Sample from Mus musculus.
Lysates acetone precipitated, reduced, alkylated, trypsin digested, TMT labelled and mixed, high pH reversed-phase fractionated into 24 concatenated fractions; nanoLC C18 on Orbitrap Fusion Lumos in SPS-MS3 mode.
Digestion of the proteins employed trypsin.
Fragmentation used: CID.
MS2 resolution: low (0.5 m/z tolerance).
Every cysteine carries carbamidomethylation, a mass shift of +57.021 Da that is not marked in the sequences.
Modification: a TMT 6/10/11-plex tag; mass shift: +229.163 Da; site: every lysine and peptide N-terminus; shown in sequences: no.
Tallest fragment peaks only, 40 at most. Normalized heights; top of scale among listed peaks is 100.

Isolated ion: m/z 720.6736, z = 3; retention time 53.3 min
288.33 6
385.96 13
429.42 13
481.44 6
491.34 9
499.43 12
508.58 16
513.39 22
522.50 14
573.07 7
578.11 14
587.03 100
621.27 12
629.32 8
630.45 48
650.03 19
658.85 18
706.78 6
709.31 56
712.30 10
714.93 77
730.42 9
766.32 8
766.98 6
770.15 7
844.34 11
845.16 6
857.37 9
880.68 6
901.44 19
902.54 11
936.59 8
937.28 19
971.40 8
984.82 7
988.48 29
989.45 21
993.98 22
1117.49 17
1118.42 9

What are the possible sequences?
NHCESWESGNTNNILR
Match probability: 0.99

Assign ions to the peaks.
* 288.33 = y2
* 629.32 = y5
* 730.42 = y6
* 844.34 = y7
* 901.44 = y8
* 988.48 = y9
* 1117.49 = y10
* 385.96 = b4++
* 857.37 = b5
* 429.42 = b5++
* 522.50 = b6++
* 587.03 = b7++
* 630.45 = b8++
* 658.85 = b9++
* 766.32 = b11++
* 937.28 = b14++
* 712.30 = y6-H2O
* 971.40 = y9-NH3
* 621.27 = b8-H2O++
* 706.78 = b10-H2O++
* 714.93 = prec-H2O+++
* 845.16 = y7 13C
* 902.54 = y8 13C
* 989.45 = y9 13C
* 1118.42 = y10 13C

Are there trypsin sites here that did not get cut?
No missed sites.

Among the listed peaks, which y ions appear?
y2, y5, y6, y7, y8, y9 and y10.